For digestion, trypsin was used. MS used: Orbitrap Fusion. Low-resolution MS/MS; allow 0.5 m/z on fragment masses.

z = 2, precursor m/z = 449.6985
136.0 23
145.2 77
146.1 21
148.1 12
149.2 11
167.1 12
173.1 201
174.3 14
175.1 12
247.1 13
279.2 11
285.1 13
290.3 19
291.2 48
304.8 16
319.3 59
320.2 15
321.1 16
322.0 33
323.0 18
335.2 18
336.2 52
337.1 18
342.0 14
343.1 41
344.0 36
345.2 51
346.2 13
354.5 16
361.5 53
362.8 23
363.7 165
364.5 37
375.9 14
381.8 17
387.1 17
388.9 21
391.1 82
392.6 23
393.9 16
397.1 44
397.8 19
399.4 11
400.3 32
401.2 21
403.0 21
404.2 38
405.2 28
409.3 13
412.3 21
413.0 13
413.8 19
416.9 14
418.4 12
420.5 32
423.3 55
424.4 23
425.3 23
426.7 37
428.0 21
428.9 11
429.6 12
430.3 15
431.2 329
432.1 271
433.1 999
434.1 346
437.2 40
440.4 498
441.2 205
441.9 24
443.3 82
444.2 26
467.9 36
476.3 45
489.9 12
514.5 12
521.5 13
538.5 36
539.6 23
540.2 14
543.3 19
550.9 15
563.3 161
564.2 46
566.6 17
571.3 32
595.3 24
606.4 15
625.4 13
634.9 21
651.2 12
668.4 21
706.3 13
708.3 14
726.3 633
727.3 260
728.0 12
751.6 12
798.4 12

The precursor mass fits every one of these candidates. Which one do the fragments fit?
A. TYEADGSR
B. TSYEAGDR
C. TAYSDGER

TAYSDGER, candidate C. In terms of matched b and y ions, the counts are 5 for A, 4 for B and 12 for C.

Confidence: 0.99
Annotated peaks: a2 (145.2) | b2 (173.1) | b3 (336.2) | y6^2 (363.7) | b4 (423.3) | parent-H2O^2 (440.4) | y4 (476.3) | y5 (563.3) | y5 13C (564.2) | b6 (595.3) | y6 (726.3) | y6 13C (727.3)